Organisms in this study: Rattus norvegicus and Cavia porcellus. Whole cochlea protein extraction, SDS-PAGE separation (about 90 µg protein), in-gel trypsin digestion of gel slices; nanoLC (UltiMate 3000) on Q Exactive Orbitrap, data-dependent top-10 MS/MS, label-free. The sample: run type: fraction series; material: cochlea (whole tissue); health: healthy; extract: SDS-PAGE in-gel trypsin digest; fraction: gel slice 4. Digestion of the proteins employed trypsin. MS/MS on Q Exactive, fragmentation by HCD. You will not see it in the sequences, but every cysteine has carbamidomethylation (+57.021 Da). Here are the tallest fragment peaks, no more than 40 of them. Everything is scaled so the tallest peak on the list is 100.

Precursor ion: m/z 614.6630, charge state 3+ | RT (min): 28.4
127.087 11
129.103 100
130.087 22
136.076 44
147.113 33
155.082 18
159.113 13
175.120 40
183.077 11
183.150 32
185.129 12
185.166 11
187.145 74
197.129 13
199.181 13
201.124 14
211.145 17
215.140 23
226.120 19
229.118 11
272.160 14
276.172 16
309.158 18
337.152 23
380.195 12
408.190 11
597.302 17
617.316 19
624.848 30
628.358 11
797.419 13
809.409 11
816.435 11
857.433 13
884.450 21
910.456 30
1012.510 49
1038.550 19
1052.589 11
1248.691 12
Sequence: [Gln->pyro-Glu]-QAGPASVPLKTEEEFKK
Estimated probability: 99%
PTMs: cyclisation to pyroglutamate on the N-terminus
Monoisotopic mass: 1840.9571 Da
Backbone bonds with an ion: 8 of 16
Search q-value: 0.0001
Protein: Protein disulfide-isomerase (PDIA3, H0VBS1)
Protein positions: 131-147
Measured neutral mass: 1840.967 Da
Residues whose order the peaks leave open: Q1-A2, G3-P4, S6-V7, P8-L9, E12-K16
Fragment assignments: 147.113: y1 | 809.409: y6 | 910.456: y7 | 1038.550: y8 | 1248.691: y10 | 624.848: y10++ | 183.077: b2 | 337.152: b4 | 408.190: b5 | 129.103: y1-H2O | 130.087: y1-NH3 | 155.082: a2 | 309.158: a4 | 380.195: a5 | 226.120: internal AGP